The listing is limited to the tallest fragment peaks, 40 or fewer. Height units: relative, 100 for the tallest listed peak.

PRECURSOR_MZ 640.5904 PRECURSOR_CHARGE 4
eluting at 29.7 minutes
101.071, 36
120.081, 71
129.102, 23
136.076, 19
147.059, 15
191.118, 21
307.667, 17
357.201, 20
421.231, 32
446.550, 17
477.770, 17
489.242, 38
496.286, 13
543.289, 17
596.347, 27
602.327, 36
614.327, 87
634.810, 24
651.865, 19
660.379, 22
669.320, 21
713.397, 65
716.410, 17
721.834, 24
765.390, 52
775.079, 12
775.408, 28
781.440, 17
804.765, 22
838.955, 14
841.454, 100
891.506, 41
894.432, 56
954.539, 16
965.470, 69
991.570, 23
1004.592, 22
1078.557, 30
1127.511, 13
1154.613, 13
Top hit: FAQAHTNLDELQTVFKEGNLKR, fairly high
Modified residues: none
Chemical formula: C113H179N33O35
Calculated monoisotopic mass: 2558.3241 Da
Precursor mass error: +3.3 ppm
Share of listed intensity explained: 26%
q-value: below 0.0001
Order not fixed by the main ion series: A2-L8, T13-V14, F15-K16, E17-R22
Fragment assignments: 101.071 is Q immonium, 120.081 is F immonium, 191.118 is a2, 496.286 is y8²⁺, 596.347 is y10²⁺, 651.865 is y11-NH3²⁺, 660.379 is y11²⁺, 716.410 is y6, 781.440 is y13²⁺, 804.765 is y21³⁺, 838.955 is y14²⁺, 991.570 is y8, 1127.511 is b10
Likely also present: KGAATNAVQIAEYLNNNK, charge 3, m/z 640.34; its peaks: 489.242 is y4, 543.289 is b6, 602.327 is y5, 614.327 is b7, 713.397 is b8, 765.390 is y6, 841.454 is b9, 894.432 is y7, 954.539 is b10, 965.470 is y8, 1078.557 is y9, 1154.613 is b12

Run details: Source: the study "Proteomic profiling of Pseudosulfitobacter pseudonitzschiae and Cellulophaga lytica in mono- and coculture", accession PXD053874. Species in the dataset: Cellulophaga lytica and Pseudosulfitobacter pseudonitzschiae. Conditions of this sample: material: cells from agar colonies; medium: RMAR agar (1.2% agar). The digest was prepared with trypsin. Instrument: Orbitrap Exploris 480; fragmentation: HCD.